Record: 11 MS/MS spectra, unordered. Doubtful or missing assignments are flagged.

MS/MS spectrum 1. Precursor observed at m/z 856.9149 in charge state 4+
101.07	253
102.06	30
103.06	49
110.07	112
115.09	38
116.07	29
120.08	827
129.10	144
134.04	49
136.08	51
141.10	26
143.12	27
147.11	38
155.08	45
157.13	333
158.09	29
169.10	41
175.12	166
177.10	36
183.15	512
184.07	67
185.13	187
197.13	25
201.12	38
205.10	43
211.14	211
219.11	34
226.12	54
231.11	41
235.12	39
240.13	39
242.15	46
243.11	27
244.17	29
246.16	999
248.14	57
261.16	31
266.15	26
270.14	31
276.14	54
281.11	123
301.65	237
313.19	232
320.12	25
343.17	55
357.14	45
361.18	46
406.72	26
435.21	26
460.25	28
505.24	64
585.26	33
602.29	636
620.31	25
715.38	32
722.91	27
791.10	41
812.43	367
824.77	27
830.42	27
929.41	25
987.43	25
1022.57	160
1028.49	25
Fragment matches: none
Candidate sequences: unassigned

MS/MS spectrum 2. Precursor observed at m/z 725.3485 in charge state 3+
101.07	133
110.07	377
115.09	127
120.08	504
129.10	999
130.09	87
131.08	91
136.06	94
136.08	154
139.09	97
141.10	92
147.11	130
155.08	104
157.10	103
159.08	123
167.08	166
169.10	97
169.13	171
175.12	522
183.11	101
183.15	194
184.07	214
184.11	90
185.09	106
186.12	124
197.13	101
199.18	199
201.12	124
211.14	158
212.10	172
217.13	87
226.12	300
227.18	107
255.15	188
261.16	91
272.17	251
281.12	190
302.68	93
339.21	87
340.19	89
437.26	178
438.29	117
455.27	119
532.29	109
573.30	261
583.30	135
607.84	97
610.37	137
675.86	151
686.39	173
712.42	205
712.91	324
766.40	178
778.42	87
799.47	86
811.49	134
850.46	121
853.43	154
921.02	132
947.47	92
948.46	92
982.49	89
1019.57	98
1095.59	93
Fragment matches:
m/z 175.12: y1
m/z 532.29: y5
m/z 766.40: y7
m/z 853.43: y8
m/z 339.21: b3-98
m/z 438.29: b4-98
m/z 850.46: b9-98
m/z 101.07: immonium Q
m/z 110.07: immonium H
m/z 120.08: immonium F
Candidate sequences:
  RLS(ph)VPSGGNPFQSPHGSNVR selected as M+1 - leaning
  RLSVPS(ph)GGNPFQSPHGSNVR selected as M+1 - doubtful
The doubt is over which residue is modified.

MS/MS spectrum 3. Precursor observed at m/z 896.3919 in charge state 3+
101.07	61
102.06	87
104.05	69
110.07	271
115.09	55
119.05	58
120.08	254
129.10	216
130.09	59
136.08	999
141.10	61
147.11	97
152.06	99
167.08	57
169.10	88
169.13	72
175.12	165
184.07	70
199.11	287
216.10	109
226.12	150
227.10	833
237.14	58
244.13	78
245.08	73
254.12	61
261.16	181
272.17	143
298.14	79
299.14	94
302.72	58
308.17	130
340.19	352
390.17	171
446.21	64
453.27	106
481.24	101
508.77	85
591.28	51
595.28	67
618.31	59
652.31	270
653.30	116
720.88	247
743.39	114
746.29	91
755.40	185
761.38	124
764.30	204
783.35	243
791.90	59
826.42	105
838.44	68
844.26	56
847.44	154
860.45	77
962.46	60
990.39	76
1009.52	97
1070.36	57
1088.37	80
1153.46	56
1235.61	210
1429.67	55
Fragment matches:
m/z 175.12: y1
m/z 591.28: y5
m/z 761.38: y7
m/z 860.45: y8
m/z 1429.67: y13
m/z 308.17: b3
m/z 102.06: immonium E
m/z 110.07: immonium H
Candidate sequences:
  AVHVDS(ph)NGSGHDPDDELVGLSAEER selected as M+2 - tentative
  AVHVDSNGS(ph)GHDPDDELVGLSAEER selected as M+2 - doubtful
The doubt is over which residue is modified.

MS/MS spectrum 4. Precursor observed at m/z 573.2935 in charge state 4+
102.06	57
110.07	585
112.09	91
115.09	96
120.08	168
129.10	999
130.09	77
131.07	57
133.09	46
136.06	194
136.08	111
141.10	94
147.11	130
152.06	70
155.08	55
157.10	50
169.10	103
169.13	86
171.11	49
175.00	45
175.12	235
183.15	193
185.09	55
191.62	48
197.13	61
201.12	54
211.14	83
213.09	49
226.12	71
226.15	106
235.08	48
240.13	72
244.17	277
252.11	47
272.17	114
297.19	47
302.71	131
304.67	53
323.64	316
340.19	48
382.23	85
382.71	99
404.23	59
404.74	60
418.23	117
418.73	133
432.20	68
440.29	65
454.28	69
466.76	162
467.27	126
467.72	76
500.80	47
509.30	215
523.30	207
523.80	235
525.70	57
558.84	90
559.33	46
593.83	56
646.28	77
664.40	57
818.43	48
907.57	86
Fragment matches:
m/z 147.11: y1
m/z 244.17: y2
m/z 440.29: y4
m/z 907.57: y8
m/z 454.28: y8^2+
m/z 129.10: y1-18
m/z 130.09: y1-17
m/z 226.15: y2-18
m/z 382.23: b3-98
m/z 191.62: b3-98^2+
m/z 646.28: b5-98
m/z 323.64: b5-98^2+
m/z 102.06: immonium E
m/z 112.09: immonium R-17
Candidate sequences:
  RRS(ph)PS(ph)PASSPAKPIEKPVPK selected as M+1 - leaning

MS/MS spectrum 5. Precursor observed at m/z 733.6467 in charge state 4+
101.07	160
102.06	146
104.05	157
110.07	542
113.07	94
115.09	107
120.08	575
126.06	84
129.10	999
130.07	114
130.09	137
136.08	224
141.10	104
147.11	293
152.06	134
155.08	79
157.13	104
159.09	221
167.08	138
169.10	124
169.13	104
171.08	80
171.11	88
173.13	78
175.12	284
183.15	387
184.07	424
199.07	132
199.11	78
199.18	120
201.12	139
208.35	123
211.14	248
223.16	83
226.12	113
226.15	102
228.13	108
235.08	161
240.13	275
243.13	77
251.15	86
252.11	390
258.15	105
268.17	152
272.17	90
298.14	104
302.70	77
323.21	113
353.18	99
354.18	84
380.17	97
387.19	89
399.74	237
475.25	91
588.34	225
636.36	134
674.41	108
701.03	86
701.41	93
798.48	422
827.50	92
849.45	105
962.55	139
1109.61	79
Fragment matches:
m/z 147.11: y1
m/z 475.25: y4
m/z 588.34: y5
m/z 701.41: y6
m/z 798.48: y7
m/z 399.74: y7^2+
m/z 258.15: b2
m/z 387.19: b3
m/z 129.10: y1-18
m/z 130.09: y1-17
m/z 201.12: y2-17
m/z 240.13: b2-18
m/z 102.06: a1
m/z 268.17: internal-PAV
m/z 323.21: internal-PPK
m/z 354.18: internal-PQQ
m/z 101.07: immonium Q
Candidate sequences:
  EKEVQKPQQPPKPAVAS(ph)PLPILEQAK selected as M+1 - tentative
  EKEVQKPQ(deam)QPPKPAVAS(ph)PLPILEQAK - doubtful
  EKEVQKPQQ(deam)PPKPAVAS(ph)PLPILEQAK - doubtful
  EKEVQ(deam)KPQQPPKPAVAS(ph)PLPILEQAK - doubtful
Either deamidation, or the instrument picked a heavier isotope.

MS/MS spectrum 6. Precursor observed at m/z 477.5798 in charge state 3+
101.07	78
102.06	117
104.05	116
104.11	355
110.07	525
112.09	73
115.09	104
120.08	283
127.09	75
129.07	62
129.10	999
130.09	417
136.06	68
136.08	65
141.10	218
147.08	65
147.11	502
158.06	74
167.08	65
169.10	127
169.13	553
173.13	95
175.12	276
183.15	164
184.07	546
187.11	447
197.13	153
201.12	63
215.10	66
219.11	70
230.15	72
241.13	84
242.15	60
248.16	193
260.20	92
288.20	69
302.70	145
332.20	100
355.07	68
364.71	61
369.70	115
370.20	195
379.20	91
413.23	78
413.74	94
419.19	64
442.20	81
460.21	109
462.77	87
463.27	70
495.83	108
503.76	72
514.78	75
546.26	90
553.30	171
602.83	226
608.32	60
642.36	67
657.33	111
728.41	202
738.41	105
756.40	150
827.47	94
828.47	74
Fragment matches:
m/z 147.11: y1
m/z 332.20: y4
m/z 642.36: y8
m/z 756.40: y9
m/z 169.10: b2
m/z 129.10: y1-18
m/z 130.09: y1-17
m/z 201.12: y2-17
m/z 141.10: a2
m/z 110.07: immonium H
Candidate sequences:
  APPSHNANGGPVGGAK - leaning

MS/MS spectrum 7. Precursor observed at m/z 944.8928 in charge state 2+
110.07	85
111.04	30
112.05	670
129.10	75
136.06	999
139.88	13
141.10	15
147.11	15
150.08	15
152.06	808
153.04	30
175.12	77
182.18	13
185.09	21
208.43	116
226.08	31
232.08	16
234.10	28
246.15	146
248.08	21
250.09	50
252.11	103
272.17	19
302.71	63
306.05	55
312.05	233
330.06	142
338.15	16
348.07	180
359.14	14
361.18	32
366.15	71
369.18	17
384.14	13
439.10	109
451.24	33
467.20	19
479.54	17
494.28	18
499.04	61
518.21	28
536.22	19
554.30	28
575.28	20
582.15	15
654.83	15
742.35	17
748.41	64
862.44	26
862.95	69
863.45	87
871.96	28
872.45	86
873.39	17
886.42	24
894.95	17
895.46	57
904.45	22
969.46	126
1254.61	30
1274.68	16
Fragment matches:
m/z 175.12: y1
m/z 246.15: y2
m/z 361.18: y3
m/z 575.28: y5
m/z 969.46: y9
m/z 1254.61: y12
m/z 252.11: b3
m/z 366.15: b4
m/z 467.20: b5
m/z 234.10: b3-18
m/z 536.22: b6-98
m/z 110.07: immonium H
Candidate sequences:
  GGHNTS(ph)PSTPPAEVDDAR selected as M+1 - tentative
  GGHNTSPST(ph)PPAEVDDAR selected as M+1 - doubtful
  GGHNT(ph)SPSTPPAEVDDAR selected as M+1 - doubtful
The doubt is over which residue is modified.

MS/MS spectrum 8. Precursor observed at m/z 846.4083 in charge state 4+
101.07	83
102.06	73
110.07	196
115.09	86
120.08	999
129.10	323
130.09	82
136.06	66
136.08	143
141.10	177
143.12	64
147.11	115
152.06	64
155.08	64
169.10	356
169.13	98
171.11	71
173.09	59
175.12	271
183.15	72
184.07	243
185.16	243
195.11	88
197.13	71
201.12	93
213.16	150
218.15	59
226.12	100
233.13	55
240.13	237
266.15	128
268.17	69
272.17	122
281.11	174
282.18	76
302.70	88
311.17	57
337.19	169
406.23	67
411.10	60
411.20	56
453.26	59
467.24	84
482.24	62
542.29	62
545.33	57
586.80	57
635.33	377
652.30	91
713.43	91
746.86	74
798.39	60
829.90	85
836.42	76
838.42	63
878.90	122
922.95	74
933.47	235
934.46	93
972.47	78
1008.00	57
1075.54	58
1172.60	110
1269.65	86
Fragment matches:
m/z 147.11: y1
m/z 218.15: y2
m/z 406.23: y4
m/z 652.30: y6
m/z 836.42: y8
m/z 933.47: y9
m/z 467.24: y9^2+
m/z 1075.54: y11
m/z 1172.60: y12
m/z 586.80: y12^2+
m/z 1269.65: y13
m/z 635.33: y13^2+
m/z 213.16: b2
m/z 129.10: y1-18
m/z 130.09: y1-17
m/z 201.12: y2-17
m/z 746.86: b14-98^2+
m/z 878.90: b16-18^2+
m/z 922.95: b18-98^2+
m/z 1008.00: b20-98^2+
m/z 185.16: a2
m/z 240.13: internal-PAA
m/z 266.15: internal-APP
m/z 268.17: internal-PAV
m/z 282.18: internal-PAI
m/z 337.19: internal-APPA
m/z 411.20: internal-HSSV
m/z 102.06: immonium E
m/z 110.07: immonium H
Candidate sequences:
  LVMHSSVESERPAS(ph)PSPAVAPPAAPAIMDSTAK selected as M+1 - doubtful
  LVMHSS(ph)VESERPASPSPAVAPPAAPAIMDSTAK selected as M+1 - doubtful
  LVMHS(ph)SVESERPASPSPAVAPPAAPAIMDSTAK selected as M+1 - doubtful
  LVMHSSVES(ph)ERPASPSPAVAPPAAPAIMDSTAK selected as M+1 - doubtful
The doubt is over which residue is modified.

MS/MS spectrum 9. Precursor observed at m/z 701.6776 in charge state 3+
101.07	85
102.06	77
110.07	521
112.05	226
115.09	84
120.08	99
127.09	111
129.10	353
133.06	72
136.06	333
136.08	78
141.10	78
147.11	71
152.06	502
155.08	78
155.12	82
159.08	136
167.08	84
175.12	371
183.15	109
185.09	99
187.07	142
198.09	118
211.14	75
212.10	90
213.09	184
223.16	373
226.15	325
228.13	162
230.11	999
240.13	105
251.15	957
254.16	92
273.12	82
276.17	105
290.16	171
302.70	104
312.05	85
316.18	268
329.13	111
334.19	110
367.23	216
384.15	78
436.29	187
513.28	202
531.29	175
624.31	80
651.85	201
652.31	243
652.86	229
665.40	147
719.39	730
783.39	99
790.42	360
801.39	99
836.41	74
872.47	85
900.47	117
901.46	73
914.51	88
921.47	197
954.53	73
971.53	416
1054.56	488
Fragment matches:
m/z 316.18: y6^2+
m/z 901.46: y9
m/z 367.23: b7^2+
m/z 101.07: immonium Q
m/z 102.06: immonium E
Candidate sequences:
  SLPPKPLDDS(ph)AAQAAGVEKQ selected as M+1 - doubtful
  TIIDLDEDISNLDLDQDR - doubtful
  S(ph)LPPKPLDDSAAQAAGVEKQ selected as M+1 - doubtful

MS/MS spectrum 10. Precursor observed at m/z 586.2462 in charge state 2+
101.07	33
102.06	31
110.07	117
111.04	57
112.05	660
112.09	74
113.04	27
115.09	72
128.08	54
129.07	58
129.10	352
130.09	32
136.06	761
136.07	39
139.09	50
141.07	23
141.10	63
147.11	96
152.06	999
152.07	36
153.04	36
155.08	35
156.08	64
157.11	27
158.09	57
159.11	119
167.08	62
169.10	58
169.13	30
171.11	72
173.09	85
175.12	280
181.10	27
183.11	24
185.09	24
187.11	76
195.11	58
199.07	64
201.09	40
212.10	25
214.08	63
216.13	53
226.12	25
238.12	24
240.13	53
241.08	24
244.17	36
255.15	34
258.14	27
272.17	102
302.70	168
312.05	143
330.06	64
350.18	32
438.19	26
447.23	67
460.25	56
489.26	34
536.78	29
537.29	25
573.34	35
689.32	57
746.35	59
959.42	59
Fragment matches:
m/z 175.12: y1
m/z 460.25: y4
m/z 689.32: y7
m/z 746.35: y8
m/z 171.11: b2
m/z 258.14: b3
m/z 157.11: y1-18
m/z 158.09: y1-17
m/z 959.42: y11-98
m/z 240.13: b3-18
m/z 112.09: immonium R-17
Candidate sequences:
  IGSS(ph)GGGDAVDR selected as M+1 - leaning
  IGS(ph)SGGGDAVDR selected as M+1 - doubtful
The doubt is over which residue is modified.

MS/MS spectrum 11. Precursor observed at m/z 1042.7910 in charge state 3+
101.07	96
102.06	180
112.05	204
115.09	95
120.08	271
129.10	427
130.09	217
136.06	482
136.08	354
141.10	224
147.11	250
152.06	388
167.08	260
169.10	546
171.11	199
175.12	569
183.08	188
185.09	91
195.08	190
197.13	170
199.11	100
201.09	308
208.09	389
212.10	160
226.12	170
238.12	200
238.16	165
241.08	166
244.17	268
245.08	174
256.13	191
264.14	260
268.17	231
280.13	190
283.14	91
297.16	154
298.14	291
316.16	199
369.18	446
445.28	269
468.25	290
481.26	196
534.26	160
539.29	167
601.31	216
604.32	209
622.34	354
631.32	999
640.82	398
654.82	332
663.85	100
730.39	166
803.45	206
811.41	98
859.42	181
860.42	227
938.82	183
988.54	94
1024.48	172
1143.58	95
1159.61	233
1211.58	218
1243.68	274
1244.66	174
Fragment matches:
m/z 147.11: y1
m/z 445.28: y4
m/z 803.45: y8
m/z 988.54: y10
m/z 1243.68: y13
m/z 622.34: y13^2+
m/z 256.13: b3
m/z 129.10: y1-18
m/z 130.09: y1-17
m/z 663.85: y14-18^2+
m/z 238.12: b3-18
m/z 481.26: b5-98
m/z 101.07: immonium Q
m/z 136.08: immonium Y
Candidate sequences:
  ASPS(ph)RPNS(ph)TYVS(ph)PPTTPGTGQSSAINALK - doubtful
  ASPS(ph)RPNSTYVS(ph)PPT(ph)TPGTGQSSAINALK - doubtful
  ASPS(ph)RPNS(ph)TYVSPPTT(ph)PGTGQSSAINALK - doubtful
  ASPSRPNS(ph)TYVS(ph)PPT(ph)TPGTGQSSAINALK - doubtful
The doubt is over which residue is modified.

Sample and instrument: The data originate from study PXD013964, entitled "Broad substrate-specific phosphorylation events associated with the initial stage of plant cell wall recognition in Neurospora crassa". Taxon: Neurospora crassa. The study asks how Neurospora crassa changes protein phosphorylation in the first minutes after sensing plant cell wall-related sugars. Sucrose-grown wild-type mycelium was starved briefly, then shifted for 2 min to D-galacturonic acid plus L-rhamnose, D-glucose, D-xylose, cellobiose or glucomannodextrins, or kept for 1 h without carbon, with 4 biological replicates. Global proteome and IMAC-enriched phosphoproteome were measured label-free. For digestion, trypsin was used. Spectrometer: Q Exactive.